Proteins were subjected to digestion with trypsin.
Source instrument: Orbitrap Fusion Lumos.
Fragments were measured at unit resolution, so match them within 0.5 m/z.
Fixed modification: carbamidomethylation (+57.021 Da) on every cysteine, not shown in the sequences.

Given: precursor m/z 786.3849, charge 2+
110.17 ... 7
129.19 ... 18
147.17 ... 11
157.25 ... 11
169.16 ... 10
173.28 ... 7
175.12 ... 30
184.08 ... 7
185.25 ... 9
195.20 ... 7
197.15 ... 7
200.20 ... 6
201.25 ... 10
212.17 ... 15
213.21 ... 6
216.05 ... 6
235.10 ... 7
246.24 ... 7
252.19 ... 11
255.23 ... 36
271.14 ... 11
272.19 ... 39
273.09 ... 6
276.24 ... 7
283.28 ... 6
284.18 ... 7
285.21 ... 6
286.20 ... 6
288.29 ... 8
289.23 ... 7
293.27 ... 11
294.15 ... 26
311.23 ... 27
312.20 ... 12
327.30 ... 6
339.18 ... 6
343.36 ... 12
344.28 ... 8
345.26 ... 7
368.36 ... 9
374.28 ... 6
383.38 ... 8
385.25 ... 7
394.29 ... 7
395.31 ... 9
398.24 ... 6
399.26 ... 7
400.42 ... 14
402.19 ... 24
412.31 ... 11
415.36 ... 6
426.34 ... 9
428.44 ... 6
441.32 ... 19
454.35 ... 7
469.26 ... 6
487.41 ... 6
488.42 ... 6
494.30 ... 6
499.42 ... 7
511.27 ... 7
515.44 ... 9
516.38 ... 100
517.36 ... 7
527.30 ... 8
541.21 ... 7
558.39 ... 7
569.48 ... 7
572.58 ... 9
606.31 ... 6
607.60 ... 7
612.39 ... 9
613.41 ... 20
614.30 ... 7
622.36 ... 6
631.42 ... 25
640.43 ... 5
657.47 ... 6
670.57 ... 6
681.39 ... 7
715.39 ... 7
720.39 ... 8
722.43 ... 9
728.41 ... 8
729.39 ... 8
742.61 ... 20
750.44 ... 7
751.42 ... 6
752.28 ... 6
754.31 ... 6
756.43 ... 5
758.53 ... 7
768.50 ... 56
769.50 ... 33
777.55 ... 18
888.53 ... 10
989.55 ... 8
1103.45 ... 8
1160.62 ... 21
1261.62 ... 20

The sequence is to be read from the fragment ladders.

The precursor m/z of 786.3849 at charge 2+ translates to a neutral mass of 1570.755 Da.

Stepping through the y ions from the C-terminus, beginning from water plus a proton (19.018):
y1 175.12: +156.10 = R
y2 272.19: +97.07 = P
y3 400.42: +128.23 = K/Q
y4 499.42: +99.00 = V
y5 613.41: +113.99 = N
y6 728.41: +115.00 = D
y7 888.53: +160.12 = C(+57.02)
y8 989.55: +101.02 = T
y10 1160.62: +171.07 = tentatively G + N, order unknown
y11 1261.62: +101.00 = T
Last y ion to MH+: 310.14 = tentatively F + Y, or M(+15.99) + Y, order unknown

We read the b series from the N-terminus, starting from a proton (1.007):
b2 212.17: +211.16 = tentatively N + P, order unknown
b3 311.23: +99.06 = V
b4 412.31: +101.08 = T
b5 469.26: +56.95 = G

Joining the ladders at b 469.26 and y 989.55: 113.96 = N

What the steps support is [211.16]VTGNTCDNV(K/Q)PR; they leave the rest open.

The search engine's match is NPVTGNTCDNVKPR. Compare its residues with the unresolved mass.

The gap of 211.16 is NP, calculated 211.096.
Whole peptide: calculated 1570.752 Da, measured 1570.755.

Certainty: near certain
Marked peaks: 175.12 y1, 184.08 a2, 195.20 b2-NH3, 212.17 b2, 255.23 y2-NH3, 272.19 y2, 283.28 a3, 293.27 b3-H2O, 294.15 b3-NH3, 311.23 b3, 383.38 y3-NH3, 394.29 b4-H2O, 395.31 b4-NH3, 400.42 y3, 412.31 b4, 441.32 a5, 469.26 b5, 499.42 y4, 613.41 y5, 614.30 y5 13C, 631.42 y11^2+, 728.41 y6, 777.55 p-H2O^2+, 888.53 y7, 989.55 y8, 1160.62 y10, 1261.62 y11